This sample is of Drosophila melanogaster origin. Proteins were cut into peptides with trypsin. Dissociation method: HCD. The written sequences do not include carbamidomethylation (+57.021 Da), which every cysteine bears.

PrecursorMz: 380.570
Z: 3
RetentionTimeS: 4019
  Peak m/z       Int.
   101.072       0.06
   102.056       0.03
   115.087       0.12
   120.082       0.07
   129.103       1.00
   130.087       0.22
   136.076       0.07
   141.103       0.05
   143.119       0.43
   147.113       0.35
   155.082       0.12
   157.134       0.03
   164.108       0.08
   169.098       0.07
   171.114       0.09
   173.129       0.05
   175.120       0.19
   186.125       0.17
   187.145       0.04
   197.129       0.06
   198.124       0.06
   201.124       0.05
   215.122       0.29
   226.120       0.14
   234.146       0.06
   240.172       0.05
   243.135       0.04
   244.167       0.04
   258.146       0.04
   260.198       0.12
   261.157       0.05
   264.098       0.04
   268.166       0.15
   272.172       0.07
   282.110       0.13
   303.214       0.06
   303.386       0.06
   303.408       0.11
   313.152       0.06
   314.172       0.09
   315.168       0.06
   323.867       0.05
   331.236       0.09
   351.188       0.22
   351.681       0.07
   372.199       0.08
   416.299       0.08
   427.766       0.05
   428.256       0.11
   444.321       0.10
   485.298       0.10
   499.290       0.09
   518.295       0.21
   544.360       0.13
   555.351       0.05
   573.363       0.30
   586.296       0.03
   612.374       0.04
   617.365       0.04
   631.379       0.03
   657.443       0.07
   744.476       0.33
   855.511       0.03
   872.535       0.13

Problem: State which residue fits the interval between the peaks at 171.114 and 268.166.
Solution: Spacing 97.052 -> proline (P), residue mass 97.053.

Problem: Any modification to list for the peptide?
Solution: No reportable modification.

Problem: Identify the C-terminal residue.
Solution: Arginine, R.

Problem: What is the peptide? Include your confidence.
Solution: AVPQSIQLKR, 99%

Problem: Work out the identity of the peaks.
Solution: 175.120 [y1 +R], 303.214 [y2 +K], 416.299 [y3 +L], 544.360 [y4 +Q], 657.443 [y5 +I], 744.476 [y6 +S], 872.535 [y7 +Q], 485.298 [y8++ +P], 323.867 [y8+++], 171.114 [b2 +AV], 268.166 [b3 +P], 855.511 [y7-NH3], 427.766 [y7-H2O++], 428.256 [y7-NH3++], 143.119 [a2], 240.172 [a3], 313.152 [internal PQS], 101.072 [immonium Q]